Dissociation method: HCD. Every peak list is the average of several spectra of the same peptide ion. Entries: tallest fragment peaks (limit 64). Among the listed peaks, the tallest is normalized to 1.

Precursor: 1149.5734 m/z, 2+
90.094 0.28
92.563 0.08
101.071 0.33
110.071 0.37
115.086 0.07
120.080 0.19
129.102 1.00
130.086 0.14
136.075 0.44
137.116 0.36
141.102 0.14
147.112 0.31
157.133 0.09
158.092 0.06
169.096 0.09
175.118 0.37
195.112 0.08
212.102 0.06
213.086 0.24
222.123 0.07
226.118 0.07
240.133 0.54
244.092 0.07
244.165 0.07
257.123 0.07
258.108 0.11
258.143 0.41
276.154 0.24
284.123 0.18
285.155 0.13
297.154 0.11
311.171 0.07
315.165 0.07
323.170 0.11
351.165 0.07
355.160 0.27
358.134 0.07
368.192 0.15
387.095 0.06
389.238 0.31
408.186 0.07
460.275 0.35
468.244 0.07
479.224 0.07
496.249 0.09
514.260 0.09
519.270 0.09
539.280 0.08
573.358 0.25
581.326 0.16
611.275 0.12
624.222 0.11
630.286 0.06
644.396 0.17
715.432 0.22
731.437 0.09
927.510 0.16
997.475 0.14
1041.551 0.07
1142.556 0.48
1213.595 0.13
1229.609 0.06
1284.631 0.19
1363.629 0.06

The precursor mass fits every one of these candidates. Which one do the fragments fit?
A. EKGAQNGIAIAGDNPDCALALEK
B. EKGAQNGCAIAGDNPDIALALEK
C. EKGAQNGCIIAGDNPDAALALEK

Answer: C, EKGAQNGCIIAGDNPDAALALEK.

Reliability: 99%
Peak identities: {"129.102": "y1-18", "240.133": "b2-18", "1142.556": "b12", "258.143": "b2", "460.275": "y4", "101.071": "imm Q", "389.238": "y3", "147.112": "y1", "355.160": "internal PDAA", "573.358": "y5", "213.086": "internal PD", "276.154": "y2", "715.432": "y7", "1284.631": "y13", "284.123": "internal PDA", "644.396": "y6", "927.510": "y9", "368.192": "b4-18", "130.086": "y1-17", "997.475": "b10-17", "1213.595": "y12", "611.275": "b6-17", "258.108": "internal DAA", "297.154": "b3-18", "514.260": "b5", "496.249": "b5-18", "539.280": "internal PDAALA", "257.123": "internal GAQ", "468.244": "internal PDAAL", "1041.551": "y10", "358.134": "internal AGDN", "315.165": "b3", "244.092": "internal AGD", "212.102": "internal NP"}